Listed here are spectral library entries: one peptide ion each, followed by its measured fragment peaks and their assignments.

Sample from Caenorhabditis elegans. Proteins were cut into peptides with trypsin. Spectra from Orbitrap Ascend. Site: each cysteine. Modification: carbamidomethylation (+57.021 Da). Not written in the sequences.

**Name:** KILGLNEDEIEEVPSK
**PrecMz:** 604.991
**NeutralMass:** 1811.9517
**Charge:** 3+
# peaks
102.055[8] [imm E]
120.081[32]
120.572[7]
129.102[19] [y1-H2O]
147.113[9] [y1]
197.165[9]
215.139[6] [EI-CO internal]
234.145[10] [y2]
243.134[9] [EI internal]
245.077[8] [ED internal]
249.123[18]
259.092[7] [EE internal]
277.118[7]
331.197[100] [y3]
355.271[9] [b3]
401.221[13] [y7²⁺]
430.266[19] [y4]
467.267[8]
525.375[19] [b5]
538.276[7]
559.309[26] [y5]
596.843[12]
602.784[15]
639.416[7] [b6]
659.327[11]
668.408[10]
670.340[12] [y6-H2O]
688.351[94] [y6]
704.330[7]
759.354[8]
761.842[11]
768.463[8] [b7]
771.351[8]
801.435[31] [y7]
819.355[31]
883.490[21] [b8]
930.477[10] [y8]
1012.531[70] [b9]
1045.506[11] [y9]
1125.615[12] [b10]
Certainty: 0.99